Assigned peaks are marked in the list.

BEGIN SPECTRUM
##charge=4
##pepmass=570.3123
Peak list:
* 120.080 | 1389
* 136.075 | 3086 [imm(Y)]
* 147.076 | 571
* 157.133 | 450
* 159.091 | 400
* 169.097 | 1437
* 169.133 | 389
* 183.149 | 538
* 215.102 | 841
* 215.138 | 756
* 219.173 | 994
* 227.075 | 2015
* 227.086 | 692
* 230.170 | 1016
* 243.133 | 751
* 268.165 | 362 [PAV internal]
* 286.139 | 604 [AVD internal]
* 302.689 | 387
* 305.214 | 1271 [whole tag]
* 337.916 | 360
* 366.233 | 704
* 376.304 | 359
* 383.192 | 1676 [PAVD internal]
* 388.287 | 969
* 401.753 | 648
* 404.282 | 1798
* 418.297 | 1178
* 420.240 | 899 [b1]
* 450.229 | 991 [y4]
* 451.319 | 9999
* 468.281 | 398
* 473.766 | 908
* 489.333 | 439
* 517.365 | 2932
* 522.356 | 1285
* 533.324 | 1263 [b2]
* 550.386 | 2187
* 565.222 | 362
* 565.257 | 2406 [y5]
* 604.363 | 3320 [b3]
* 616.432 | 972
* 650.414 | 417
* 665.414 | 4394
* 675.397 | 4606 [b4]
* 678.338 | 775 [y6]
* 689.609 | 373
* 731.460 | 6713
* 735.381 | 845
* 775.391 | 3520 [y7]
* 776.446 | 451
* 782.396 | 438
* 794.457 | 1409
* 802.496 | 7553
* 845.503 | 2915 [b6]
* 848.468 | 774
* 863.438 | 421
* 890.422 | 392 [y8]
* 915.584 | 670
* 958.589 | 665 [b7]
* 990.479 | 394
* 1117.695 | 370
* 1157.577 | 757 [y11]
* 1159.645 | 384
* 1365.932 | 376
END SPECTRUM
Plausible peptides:
1) [+304.2071]-DIAALGIYPAVDPLDSTSR: 0.99
PTMs: a TMTpro tag on the N-terminus
Formula: C95[13C]7H165N23[15N]2O33
Calculated monoisotopic mass: 2277.2177 Da
Error: +1.0 ppm
Measured neutral mass: 2277.220 Da
Stretches of unproven order: L5-G6, P9-V11, S16-R19

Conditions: The digest was prepared with trypsin. Instrument used: Orbitrap Exploris 480. The software merged each recognised isotope cluster into one peak at charge 1.